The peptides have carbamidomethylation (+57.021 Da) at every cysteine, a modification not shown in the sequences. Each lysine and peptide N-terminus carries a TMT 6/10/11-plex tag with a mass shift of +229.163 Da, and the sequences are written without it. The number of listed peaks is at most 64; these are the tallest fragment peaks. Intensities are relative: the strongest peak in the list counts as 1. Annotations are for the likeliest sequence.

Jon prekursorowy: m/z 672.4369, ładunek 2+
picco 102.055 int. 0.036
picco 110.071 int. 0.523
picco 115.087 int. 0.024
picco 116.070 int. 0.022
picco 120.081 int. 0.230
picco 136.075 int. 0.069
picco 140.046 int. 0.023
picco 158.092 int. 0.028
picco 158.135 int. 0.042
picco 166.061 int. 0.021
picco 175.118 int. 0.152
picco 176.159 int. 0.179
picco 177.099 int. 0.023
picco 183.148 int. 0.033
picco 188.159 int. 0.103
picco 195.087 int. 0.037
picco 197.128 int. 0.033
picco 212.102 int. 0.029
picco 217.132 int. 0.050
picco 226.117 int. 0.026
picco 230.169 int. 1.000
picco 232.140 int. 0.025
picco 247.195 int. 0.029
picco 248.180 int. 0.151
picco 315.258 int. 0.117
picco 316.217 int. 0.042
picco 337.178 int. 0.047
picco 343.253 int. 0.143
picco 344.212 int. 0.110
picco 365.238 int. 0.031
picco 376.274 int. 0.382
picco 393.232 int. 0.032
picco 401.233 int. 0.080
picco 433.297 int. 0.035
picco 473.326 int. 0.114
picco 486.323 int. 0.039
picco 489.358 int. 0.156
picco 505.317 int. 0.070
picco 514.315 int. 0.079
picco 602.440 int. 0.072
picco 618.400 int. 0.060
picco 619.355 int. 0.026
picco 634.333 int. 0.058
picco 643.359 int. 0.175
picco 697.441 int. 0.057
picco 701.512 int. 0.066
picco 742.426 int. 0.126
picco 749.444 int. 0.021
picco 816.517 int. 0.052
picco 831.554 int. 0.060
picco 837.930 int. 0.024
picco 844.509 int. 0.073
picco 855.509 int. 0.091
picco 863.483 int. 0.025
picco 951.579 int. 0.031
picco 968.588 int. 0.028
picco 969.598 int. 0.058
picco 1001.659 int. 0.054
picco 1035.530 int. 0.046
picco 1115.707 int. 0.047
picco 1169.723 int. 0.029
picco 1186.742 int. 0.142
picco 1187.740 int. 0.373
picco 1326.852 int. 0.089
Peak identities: 102.055 imm(E) | 230.169 tag ion | 316.217 a1 | 344.212 b1 | 376.274 y1 | 401.233 b2 | 486.323 a3 | 489.358 y2 | 514.315 b3 | 602.440 y3 | 643.359 b4 | 701.512 y4 | 742.426 b5 | 855.509 b6 | 968.588 b7
Possible identities: {"NGLEVILK": "firm, 99%"}
Chemical formula: C56[13C]8H112N12[15N]2O16 | Mass error: +0.2 ppm | Cleavages seen: 7 of 7 | Protein's organism: Nematostella vectensis | Precursor neutral mass: 1342.859 Da

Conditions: Sample: Nematostella vectensis. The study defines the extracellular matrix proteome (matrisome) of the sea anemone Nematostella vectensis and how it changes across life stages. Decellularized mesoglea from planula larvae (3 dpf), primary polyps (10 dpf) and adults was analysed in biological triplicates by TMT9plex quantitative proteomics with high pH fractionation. Recorded for this sample: material: decellularized mesoglea (extracellular matrix). Peptides were generated by digestion with trypsin. What were the spectra measured on? Q Exactive.